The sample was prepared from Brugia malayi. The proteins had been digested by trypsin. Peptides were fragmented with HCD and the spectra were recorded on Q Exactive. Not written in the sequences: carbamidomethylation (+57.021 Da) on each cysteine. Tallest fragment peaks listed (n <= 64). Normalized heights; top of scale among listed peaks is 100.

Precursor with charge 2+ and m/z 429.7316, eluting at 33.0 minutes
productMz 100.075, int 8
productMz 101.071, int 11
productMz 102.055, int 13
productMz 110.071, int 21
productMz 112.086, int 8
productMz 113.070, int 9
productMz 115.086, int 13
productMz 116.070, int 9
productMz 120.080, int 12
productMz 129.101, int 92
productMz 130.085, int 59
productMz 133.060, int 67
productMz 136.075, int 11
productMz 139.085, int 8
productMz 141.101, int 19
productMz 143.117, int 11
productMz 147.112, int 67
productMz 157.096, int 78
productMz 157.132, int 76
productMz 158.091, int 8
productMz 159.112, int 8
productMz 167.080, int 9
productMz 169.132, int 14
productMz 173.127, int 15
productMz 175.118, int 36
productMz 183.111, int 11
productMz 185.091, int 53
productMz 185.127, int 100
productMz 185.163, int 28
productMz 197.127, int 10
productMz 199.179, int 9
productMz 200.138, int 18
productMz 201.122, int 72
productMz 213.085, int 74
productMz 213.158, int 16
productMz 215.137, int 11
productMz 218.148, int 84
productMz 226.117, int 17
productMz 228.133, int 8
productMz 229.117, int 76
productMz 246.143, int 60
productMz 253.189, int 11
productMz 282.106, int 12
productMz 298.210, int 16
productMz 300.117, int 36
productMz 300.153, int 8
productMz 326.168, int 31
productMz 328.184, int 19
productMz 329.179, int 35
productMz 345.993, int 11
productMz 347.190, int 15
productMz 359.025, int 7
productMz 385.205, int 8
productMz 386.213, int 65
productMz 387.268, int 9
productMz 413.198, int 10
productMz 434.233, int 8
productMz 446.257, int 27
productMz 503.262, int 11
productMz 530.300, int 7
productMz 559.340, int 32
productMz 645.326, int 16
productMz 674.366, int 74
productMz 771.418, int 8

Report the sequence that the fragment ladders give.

Converting the precursor at m/z 429.7316 (2+) to neutral mass gives 857.449 Da.

Stepping through the y ions from the C-terminus, beginning from water plus a proton (19.018):
y1 147.112: +128.094 = K
y2 218.148: +71.036 = A
y3 347.190: +129.042 = E
y4 446.257: +99.067 = V
y5 559.340: +113.083 = L/I
y6 674.366: +115.026 = D
y7 771.418: +97.052 = P
Beyond the last y ion, up to the whole peptide (MH+): 87.04 = S

In the b series, reading runs from the N-terminus and begins at a proton (1.007):
b2 185.091: +184.084 = perhaps P + S (order unknown)
b3 300.117: +115.026 = D
b4 413.198: +113.081 = L/I

Matched to SPDLVEAK, 857.449 Da calc. Note that the steps do not separate L from I.

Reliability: firm
Assignments: 102.055: immonium E, 129.101: y1-H2O, 130.085: y1-NH3, 147.112: y1, 157.096: a2, 167.080: b2-H2O, 185.091: b2, 185.163: int LV-CO, 200.138: y2-H2O, 201.122: y2-NH3, 213.085: int PD, 213.158: int LV, 218.148: y2, 229.117: int DL, 282.106: b3-H2O, 300.117: b3, 300.153: int VEA, 326.168: int PDL, 328.184: int DLV, 329.179: y3-H2O, 347.190: y3, 385.205: a4, 386.213: y7 2+, 413.198: b4, 446.257: y4, 559.340: y5, 674.366: y6, 771.418: y7